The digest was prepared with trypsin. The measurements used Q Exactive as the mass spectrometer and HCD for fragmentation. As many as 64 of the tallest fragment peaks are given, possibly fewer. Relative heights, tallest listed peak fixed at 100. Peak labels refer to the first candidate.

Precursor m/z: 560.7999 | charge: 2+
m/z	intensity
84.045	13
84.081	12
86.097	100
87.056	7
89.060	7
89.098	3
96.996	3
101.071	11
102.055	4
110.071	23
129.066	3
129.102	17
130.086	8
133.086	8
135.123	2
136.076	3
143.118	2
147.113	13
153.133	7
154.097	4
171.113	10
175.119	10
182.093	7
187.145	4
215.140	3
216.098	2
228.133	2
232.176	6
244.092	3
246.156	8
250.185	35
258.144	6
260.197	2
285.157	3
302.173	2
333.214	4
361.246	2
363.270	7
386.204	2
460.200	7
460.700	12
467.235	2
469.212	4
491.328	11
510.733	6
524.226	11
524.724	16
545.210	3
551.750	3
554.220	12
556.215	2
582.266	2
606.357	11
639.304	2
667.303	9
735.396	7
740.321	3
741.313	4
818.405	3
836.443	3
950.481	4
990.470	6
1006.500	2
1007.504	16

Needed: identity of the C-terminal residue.
Lysine, symbol K.

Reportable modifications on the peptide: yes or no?
Affirmative: a heavy SILAC label on K11.

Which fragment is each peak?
{"y1+ +K(+6.02)": 153.133, "y2+ +P": 250.185, "y3+ +L": 363.270, "y5+ +GA": 491.328, "y6+ +D": 606.357, "y7+ +E": 735.396, "y8+ +T": 836.443, "y9+ +N": 950.481, "y10+ +G": 1007.504, "b2+ +IG": 171.113, "b3+ +N": 285.157, "b4+ +T": 386.204, "y1-H2O+": 135.123, "y2-H2O+": 232.176, "y9-NH3++": 467.235, "y10-NH3+": 990.470, "b8-H2O+": 740.321, "b8-NH3+": 741.313, "a2+": 143.118, "internal-GA-CO": 101.071, "internal-GA": 129.066, "internal-NT": 216.098, "internal-DGA": 244.092, "immonium E-H2O": 84.045, "immonium L/I": 86.097, "immonium N": 87.056, "immonium E": 102.055}

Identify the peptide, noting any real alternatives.
IGNTEDGALPK(+6.02) (prob. 99%)

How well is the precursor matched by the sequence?
The m/z calculates to 560.8006, so the error is -1.3 ppm.

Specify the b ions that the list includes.
b2, b3 and b4.

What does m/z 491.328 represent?
The m/z 491.328 peak is y5+, meaning the last 5 residues (GALPK), charge 1+.

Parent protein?
(E3-independent) E2 ubiquitin-conjugating enzyme UBE2O (Ube2o, Q6ZPJ3), residues 657 to 667.